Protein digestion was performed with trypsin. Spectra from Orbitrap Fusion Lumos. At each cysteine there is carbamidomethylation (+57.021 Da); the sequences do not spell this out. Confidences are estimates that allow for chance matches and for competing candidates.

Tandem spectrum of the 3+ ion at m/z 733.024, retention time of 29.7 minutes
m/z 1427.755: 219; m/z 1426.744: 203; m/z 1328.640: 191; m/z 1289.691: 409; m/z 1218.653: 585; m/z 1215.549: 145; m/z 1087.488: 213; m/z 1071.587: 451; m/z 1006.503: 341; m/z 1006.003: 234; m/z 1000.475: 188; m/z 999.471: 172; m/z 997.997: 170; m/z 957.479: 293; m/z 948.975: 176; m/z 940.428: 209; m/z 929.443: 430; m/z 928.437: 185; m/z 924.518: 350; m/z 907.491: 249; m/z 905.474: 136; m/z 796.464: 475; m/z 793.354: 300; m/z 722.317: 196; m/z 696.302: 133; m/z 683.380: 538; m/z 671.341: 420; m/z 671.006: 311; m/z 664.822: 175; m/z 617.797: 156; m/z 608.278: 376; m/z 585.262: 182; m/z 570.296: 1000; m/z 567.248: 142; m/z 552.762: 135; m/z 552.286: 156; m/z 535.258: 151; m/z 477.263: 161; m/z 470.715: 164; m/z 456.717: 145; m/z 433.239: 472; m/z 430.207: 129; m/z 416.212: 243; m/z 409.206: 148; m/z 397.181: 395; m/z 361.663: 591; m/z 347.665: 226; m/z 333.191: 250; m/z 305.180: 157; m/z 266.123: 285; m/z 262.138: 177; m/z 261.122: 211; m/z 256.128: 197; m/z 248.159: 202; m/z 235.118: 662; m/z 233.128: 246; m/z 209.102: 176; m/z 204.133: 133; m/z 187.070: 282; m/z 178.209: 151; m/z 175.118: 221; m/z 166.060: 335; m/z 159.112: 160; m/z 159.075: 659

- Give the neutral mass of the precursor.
  The m/z less the proton mass (1.00728), all multiplied by 3, is 2196.050 Da.

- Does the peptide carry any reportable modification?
  No, none.

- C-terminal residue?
  That is lysine (K).

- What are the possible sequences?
  GEPGTNSQHAFFQLIHQGTK
Match confidence: 0.99

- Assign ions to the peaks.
  248.16: y2 +TK | 305.18: y3 +G | 433.24: y4 +Q | 570.30: y5 +H | 683.38: y6 +I | 796.46: y7 +L | 924.52: y8 +Q | 1071.59: y9 +F | 1218.65: y10 +F | 1289.69: y11 +A | 1426.74: y12 +H | 957.48: y17++ | 1006.00: y18++ +P | 671.01: y18+++ | 187.07: b2 +GE | 416.21: y4-NH3 | 552.29: y5-H2O | 333.19: y6-H2O++ | 907.49: y8-NH3 | 159.08: a2 | 256.13: a3 | 209.10: HA internal | 266.12: QH internal | 585.26: PGTNSQ internal | 671.34: y18+++ iso1 | 1006.50: y18++ iso1 | 1427.76: y12 iso1